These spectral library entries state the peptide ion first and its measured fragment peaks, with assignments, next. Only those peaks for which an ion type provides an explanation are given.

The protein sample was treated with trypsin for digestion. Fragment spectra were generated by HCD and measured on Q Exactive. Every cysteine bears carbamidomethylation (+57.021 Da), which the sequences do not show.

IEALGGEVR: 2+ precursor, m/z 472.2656
- 72.082 (999) "V immonium"
- 84.045 (97) "E-H2O immonium"
- 86.097 (924) "L/I immonium"
- 102.056 (53) "E immonium"
- 175.119 (210) "y1"
- 215.139 (110) "a2"
- 243.133 (108) "b2"
- 314.171 (56) "b3"
- 371.194 (101) "internal EALG"
- 517.271 (95) "y5"
- 630.358 (58) "y6"
- 701.394 (125) "y7"
Confidence in the match: 0.98